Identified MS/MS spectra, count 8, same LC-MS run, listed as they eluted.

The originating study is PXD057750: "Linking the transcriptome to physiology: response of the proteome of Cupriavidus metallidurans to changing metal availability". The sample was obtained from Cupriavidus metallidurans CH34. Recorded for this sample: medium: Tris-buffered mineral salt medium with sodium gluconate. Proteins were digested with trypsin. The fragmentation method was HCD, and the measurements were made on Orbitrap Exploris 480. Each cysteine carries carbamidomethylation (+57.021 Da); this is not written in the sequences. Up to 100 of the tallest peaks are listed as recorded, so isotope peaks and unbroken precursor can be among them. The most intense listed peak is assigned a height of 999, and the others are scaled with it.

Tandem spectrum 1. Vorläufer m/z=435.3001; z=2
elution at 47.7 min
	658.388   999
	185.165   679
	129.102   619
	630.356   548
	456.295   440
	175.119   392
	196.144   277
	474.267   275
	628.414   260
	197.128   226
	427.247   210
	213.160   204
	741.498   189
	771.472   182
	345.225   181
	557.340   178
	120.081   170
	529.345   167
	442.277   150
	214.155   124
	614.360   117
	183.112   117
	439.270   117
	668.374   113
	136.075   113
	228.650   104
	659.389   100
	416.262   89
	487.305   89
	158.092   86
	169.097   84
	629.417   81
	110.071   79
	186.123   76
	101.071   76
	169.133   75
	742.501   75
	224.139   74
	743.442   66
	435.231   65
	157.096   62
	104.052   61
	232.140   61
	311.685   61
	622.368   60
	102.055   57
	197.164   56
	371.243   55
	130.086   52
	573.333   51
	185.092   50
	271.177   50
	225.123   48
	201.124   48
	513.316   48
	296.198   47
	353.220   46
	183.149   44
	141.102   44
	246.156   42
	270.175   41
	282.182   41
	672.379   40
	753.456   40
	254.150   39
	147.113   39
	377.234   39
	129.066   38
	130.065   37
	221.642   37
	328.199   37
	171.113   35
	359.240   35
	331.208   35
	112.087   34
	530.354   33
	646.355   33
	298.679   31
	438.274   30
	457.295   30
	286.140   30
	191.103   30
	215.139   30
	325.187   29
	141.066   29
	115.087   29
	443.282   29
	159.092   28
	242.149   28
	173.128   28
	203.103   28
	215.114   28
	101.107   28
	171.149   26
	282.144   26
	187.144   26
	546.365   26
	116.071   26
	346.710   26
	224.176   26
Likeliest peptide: KLVIGALR (good)
Mass error: -0.2 ppm | Taxon: Cupriavidus metallidurans | Precursor neutral mass: 868.586 Da
Identified fragments: 175.12 y1; 359.24 y3; 416.26 y4; 529.35 y5; 628.41 y6; 741.50 y7; 158.09 y1-NH3; 271.18 y2-NH3; 224.18 b2-H2O; 101.11 a1; 112.09 imm(R-NH3); 629.42 y6 13C; 742.50 y7 13C
Probably co-isolated: QLGVELGR, charge 2, m/z 436.25; its peaks: 232.14 y2; 242.15 b2; 345.23 y3; 474.27 y4; 573.33 y5; 630.36 y6; 743.44 y7

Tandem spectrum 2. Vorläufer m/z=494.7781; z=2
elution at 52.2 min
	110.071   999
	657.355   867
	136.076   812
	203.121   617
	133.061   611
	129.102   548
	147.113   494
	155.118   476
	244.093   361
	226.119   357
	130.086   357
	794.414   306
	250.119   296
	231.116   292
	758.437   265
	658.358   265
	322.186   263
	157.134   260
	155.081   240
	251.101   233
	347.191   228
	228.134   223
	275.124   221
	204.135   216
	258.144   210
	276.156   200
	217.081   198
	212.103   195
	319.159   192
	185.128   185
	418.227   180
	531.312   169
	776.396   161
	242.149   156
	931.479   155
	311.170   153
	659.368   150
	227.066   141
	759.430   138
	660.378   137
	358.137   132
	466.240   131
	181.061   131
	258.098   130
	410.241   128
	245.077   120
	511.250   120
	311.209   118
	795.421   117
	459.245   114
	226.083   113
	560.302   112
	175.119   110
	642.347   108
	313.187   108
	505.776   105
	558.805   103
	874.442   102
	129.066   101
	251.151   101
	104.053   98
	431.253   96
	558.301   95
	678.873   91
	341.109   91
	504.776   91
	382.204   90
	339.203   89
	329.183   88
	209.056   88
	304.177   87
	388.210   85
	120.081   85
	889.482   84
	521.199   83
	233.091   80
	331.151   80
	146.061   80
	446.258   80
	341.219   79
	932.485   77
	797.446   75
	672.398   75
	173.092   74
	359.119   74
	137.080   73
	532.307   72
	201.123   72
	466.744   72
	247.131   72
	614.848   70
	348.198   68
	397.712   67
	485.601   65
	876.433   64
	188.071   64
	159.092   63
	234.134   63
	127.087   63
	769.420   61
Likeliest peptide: VMVQIVDGK (firm)
Mass error: -0.7 ppm | Taxon: Cupriavidus metallidurans | Precursor neutral mass: 987.542 Da
Identified fragments: 147.11 y1; 204.14 y2; 319.16 y3; 418.23 y4; 531.31 y5; 758.44 y7; 889.48 y8; 231.12 b2; 129.10 y1-H2O; 130.09 y1-NH3; 642.35 y6-NH3; 203.12 a2; 104.05 imm(M)
Probably co-isolated: DQNYPGAIAIHHPNVAEK, charge 4, m/z 494.25; its peaks: 244.09 b2; 276.16 y2; 347.19 y3; 358.14 b3; 446.26 y4; 521.20 b4; 560.30 y5; 657.36 y6; 794.41 y7; 931.48 y8

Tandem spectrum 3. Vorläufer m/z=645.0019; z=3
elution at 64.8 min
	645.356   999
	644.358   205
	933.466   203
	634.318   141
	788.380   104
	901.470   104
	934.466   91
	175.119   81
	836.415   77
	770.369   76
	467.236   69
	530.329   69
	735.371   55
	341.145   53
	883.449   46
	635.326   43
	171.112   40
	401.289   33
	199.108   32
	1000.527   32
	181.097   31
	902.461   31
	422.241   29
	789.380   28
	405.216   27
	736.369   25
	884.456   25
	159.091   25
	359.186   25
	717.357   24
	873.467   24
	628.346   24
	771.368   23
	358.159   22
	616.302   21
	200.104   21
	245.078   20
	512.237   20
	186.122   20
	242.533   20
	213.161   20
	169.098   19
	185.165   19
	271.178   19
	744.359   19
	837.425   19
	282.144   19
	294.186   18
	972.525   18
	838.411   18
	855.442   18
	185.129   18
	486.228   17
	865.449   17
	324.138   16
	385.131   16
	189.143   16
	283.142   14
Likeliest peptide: KVEESGGTLVPTTPDQFK (good)
Mass error: -0.1 ppm | Taxon: Cupriavidus metallidurans | Precursor neutral mass: 1931.984 Da
Identified fragments: 294.19 y2; 422.24 y3; 634.32 y5; 735.37 y6; 836.42 y7; 933.47 y8; 467.24 y8++; 788.38 b8; 901.47 b9; 1000.53 b10; 405.22 y3-NH3; 616.30 y5-H2O; 717.36 y6-H2O; 359.19 y6-H2O++; 770.37 b8-H2O; 883.45 b9-H2O; 873.47 a9; 171.11 int PT-CO; 181.10 int PT-H2O; 185.17 int LV-CO; 199.11 int PT; 213.16 int LV; 341.15 int PDQ; 358.16 int VEE; 512.24 int PTTPD; 635.33 y5 13C; 736.37 y6 13C; 771.37 b8-H2O 13C; 789.38 b8 13C; 837.43 y7 13C; 884.46 b9-H2O 13C; 934.47 y8 13C

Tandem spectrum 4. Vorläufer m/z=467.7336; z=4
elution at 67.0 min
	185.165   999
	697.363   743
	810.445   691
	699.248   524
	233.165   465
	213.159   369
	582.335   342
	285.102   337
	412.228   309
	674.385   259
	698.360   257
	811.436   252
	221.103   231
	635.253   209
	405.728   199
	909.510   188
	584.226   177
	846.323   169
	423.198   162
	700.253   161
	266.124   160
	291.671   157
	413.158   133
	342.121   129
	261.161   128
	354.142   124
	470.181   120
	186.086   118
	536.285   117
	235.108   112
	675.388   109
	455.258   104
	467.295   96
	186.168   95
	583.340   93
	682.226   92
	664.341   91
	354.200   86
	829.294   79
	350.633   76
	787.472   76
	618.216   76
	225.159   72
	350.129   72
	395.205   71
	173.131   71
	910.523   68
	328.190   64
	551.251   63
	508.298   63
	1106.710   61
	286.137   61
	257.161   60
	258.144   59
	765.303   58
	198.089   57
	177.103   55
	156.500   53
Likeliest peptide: M[Oxidation]HGAGNDFIVLDGIHQK (firm)
Mass error: +0.3 ppm | Taxon: Cupriavidus metallidurans | Precursor neutral mass: 1866.905 Da
Identified fragments: 412.23 y3; 582.34 y5; 291.67 y5++; 697.36 y6; 810.45 y7; 405.73 y7++; 909.51 y8; 455.26 y8++; 285.10 b2; 342.12 b3; 413.16 b4; 470.18 b5; 584.23 b6; 699.25 b7; 350.13 b7++; 846.32 b8; 257.16 y2-H2O; 258.14 y2-NH3; 395.21 y3-NH3; 221.10 b2-CH4SO; 635.25 b7-CH4SO; 682.23 b7-NH3; 829.29 b8-NH3; 185.17 int IV-CO; 186.09 int GAG; 213.16 int IV; 233.17 int FI-CO; 261.16 int FI; 266.12 int HQ; 286.14 int LDG; 423.20 int DGIH; 186.17 int IV-CO 13C; 583.34 y5 13C; 700.25 b7 13C

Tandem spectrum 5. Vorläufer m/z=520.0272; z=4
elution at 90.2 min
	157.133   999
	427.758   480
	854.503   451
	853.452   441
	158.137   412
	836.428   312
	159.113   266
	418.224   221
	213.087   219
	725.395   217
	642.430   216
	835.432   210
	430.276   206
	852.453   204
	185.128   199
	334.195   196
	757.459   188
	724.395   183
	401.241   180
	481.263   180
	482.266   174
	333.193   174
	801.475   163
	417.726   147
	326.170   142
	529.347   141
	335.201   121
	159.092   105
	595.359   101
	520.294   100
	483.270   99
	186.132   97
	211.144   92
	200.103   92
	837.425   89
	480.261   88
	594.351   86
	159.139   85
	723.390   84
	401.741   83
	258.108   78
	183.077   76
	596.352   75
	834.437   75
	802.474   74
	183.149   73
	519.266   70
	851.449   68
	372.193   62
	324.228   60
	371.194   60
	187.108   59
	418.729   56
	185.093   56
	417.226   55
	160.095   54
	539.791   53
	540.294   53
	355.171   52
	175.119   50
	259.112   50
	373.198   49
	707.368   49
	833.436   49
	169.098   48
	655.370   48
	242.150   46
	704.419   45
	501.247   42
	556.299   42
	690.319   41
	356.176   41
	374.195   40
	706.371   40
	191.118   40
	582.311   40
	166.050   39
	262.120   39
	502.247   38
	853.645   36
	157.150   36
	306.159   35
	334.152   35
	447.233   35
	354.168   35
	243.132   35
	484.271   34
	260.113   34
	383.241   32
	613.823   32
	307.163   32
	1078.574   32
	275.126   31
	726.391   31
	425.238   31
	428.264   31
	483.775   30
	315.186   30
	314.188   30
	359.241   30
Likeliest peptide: AQPLIEEAFGGYPAIHHVK (good)
Mass error: +0.2 ppm | Taxon: Cupriavidus metallidurans | Precursor neutral mass: 2076.080 Da
Identified fragments: 383.24 y3; 704.42 y6; 801.48 y7; 401.24 y7++; 1078.57 y10; 539.79 y10++; 834.44 y15++; 200.10 b2; 852.45 b8; 183.08 b2-NH3; 835.43 b8-NH3; 401.74 y7++ 13C; 540.29 y10++ 13C; 802.47 y7 13C
Probably co-isolated: SVPDLVALAR, charge 2, m/z 520.81; its peaks: 175.12 y1; 187.11 b2; 359.24 y3; 430.28 y4; 529.35 y5; 642.43 y6; 757.46 y7

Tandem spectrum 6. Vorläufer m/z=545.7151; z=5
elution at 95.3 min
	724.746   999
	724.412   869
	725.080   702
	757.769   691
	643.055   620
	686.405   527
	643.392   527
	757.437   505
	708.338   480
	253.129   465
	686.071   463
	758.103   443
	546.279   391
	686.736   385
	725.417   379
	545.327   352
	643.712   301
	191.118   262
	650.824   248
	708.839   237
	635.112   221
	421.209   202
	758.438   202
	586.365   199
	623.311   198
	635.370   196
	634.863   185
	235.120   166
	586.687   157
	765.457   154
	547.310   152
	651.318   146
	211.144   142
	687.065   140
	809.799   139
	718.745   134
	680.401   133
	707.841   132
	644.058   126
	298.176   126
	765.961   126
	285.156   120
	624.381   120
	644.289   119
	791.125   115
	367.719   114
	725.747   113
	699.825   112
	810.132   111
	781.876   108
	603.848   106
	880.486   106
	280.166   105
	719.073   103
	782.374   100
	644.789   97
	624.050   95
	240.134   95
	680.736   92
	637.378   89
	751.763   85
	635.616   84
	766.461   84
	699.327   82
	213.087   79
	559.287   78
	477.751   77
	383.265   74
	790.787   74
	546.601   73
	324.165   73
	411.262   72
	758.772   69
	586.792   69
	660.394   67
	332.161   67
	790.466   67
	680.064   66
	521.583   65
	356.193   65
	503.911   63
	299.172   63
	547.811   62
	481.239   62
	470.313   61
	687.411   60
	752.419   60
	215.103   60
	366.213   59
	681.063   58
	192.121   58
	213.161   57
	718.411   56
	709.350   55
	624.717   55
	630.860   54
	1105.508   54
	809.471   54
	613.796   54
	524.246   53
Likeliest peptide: AVQGVVDEGLARPILIGRPHVIQMR (firm)
Mass error: +0.4 ppm | Taxon: Cupriavidus metallidurans | Precursor neutral mass: 2723.539 Da
Identified fragments: 880.49 y7; 603.85 y10++; 660.39 y11++; 765.46 y13++; 586.37 y15+++; 624.05 y16+++; 643.06 y17+++; 686.07 y18+++; 724.41 y19+++; 757.44 y20+++; 790.47 y21+++; 809.47 y22+++; 299.17 b3; 356.19 b4; 285.16 int VQG; 624.38 y16+++ 13C; 624.72 y16+++ 13C2; 643.39 y17+++ 13C; 686.41 y18+++ 13C; 686.74 y18+++ 13C2; 687.07 y18+++ 13C3; 724.75 y19+++ 13C; 725.08 y19+++ 13C2; 725.42 y19+++ 13C3; 757.77 y20+++ 13C; 758.10 y20+++ 13C2; 758.44 y20+++ 13C3; 765.96 y13++ 13C; 766.46 y13++ 13C2; 809.80 y22+++ 13C; 810.13 y22+++ 13C2

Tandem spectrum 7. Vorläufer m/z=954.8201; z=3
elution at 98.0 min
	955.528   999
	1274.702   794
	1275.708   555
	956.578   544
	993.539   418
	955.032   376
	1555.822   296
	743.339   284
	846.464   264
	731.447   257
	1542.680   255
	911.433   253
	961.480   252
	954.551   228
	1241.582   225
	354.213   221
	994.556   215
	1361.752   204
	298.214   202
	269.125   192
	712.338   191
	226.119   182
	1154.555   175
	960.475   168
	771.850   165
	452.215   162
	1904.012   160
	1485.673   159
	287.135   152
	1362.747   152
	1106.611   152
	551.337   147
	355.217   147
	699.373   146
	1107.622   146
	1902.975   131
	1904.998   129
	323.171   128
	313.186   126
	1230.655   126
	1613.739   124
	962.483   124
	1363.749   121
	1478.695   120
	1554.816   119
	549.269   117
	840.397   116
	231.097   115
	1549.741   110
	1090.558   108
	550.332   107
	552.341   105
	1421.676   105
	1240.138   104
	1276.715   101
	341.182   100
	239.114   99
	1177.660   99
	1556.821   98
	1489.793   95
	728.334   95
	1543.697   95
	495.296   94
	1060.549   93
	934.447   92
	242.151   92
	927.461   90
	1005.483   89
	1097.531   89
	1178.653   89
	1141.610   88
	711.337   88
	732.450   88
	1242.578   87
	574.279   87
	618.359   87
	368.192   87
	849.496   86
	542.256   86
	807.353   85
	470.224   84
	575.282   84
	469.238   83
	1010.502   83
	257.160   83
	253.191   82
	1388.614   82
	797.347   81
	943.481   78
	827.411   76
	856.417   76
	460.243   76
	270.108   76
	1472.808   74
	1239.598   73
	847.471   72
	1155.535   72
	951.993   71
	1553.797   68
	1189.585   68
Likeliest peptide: QGTVTEESKPSTQQSPALFDLTTLQR (good)
Mass error: -0.8 ppm | Taxon: Cupriavidus metallidurans | Precursor neutral mass: 2861.438 Da
Identified fragments: 618.36 y5; 731.45 y6; 846.46 y7; 993.54 y8; 1106.61 y9; 1177.66 y10; 1274.70 y11; 1361.75 y12; 1489.79 y13; 1902.98 y17; 951.99 y17++; 287.14 b3; 960.48 b9; 943.48 y17-NH3++; 269.13 b3-H2O; 270.11 b3-NH3; 368.19 b4-H2O; 469.24 b5-H2O; 470.22 b5-NH3; 313.19 int SKP; 542.26 int PSTQQ; 732.45 y6 13C; 847.47 y7 13C; 1107.62 y9 13C; 1178.65 y10 13C; 1275.71 y11 13C; 1276.72 y11 13C2; 1362.75 y12 13C; 1363.75 y12 13C2

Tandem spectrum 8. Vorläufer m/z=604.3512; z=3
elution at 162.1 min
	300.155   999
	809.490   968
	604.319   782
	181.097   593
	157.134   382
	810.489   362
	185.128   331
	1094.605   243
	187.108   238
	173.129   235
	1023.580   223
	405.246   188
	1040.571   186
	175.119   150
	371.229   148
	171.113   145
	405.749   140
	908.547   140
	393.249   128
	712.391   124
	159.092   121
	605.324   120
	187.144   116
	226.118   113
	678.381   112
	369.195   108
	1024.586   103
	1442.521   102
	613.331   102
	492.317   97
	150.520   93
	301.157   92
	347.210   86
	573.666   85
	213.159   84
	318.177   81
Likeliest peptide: IGLGFLGLGSALVMLGHR (good)
Mass error: +1.7 ppm | Taxon: Cupriavidus metallidurans | Precursor neutral mass: 1810.032 Da
Identified fragments: 175.12 y1; 369.20 y3; 613.33 y5; 712.39 y6; 1040.57 y10; 171.11 b2